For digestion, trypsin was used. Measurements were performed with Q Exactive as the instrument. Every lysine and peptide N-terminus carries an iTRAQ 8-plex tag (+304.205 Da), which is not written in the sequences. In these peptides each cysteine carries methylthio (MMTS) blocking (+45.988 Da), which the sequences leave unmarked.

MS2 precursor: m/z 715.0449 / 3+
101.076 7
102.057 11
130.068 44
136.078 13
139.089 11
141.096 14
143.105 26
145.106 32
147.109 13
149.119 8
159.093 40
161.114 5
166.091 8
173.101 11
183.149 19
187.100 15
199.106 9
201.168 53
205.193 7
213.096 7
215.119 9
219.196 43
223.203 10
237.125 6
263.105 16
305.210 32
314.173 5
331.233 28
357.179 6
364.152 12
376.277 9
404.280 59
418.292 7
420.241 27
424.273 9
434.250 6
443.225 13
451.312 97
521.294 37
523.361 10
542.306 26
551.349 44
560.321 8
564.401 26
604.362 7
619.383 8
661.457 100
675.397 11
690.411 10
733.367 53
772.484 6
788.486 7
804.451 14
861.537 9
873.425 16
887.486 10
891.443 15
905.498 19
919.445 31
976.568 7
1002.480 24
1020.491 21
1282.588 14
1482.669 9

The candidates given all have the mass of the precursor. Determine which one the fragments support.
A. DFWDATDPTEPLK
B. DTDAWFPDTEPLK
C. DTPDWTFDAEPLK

Answer: C
b and y ions matched in the spectrum: 6 for A, 7 for B and 13 for C.

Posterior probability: 0.99
Annotation: {"451.31": "y1", "564.40": "y2", "661.46": "y3", "331.23": "y3++", "861.54": "y5", "976.57": "y6", "420.24": "b1", "521.29": "b2", "733.37": "b4", "919.45": "b5", "1020.49": "b6", "1282.59": "b8", "1482.67": "b10", "772.48": "y4-H2O", "1002.48": "b6-H2O", "199.11": "int(TP)", "263.11": "int(FD)", "364.15": "int(TFD)", "159.09": "imm. W"}